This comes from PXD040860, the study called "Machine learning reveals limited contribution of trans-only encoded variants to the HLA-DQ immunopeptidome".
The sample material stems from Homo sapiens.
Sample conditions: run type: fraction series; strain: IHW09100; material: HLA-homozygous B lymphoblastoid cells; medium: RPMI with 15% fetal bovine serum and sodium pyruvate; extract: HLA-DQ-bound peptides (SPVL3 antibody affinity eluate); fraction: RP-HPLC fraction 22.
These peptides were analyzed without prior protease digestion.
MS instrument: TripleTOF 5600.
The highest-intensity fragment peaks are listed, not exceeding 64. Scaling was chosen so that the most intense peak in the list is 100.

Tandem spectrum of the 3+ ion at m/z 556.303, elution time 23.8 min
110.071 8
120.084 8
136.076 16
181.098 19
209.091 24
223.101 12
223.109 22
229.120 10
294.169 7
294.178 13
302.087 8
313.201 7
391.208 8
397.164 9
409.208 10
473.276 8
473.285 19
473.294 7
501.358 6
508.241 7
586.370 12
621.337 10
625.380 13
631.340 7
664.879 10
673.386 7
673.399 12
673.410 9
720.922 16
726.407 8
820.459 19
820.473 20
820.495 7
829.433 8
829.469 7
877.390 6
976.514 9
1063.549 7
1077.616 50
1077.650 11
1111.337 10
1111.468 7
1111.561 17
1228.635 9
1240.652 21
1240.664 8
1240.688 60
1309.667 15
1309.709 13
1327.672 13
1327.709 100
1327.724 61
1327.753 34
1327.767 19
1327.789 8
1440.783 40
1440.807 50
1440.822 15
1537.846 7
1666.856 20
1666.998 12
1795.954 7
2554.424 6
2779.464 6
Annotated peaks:
- y4, 473.285
- y5, 586.370
- y6, 673.399
- y7, 820.473
- y9, 1077.616
- y10, 1240.688
- y11, 1327.709
- y12, 1440.807
- y12^2+, 720.922
- y13, 1537.846
- y2-17, 229.120
- y11-18, 1309.709
- b2-18, 209.091
- b4-18, 409.208
- b7-18, 829.433
- b8-18, 976.514
- b9-18, 1063.549
- RFS internal, 391.208
- imm. Y, 136.076
Assignment: EPLSYTRFSLARQV 99%
Elemental formula: C75H119N21O22
Theoretical neutral mass: 1665.8839 Da
Intensity explained: 44%
Backbone bonds with an ion: 9 of 13
Protein: Transferrin receptor protein 1 (TFRC, P02786)
Location: 16-29
Measured neutral mass: 1665.887 Da
Residues whose order the peaks leave open: T6-R7, A11-V14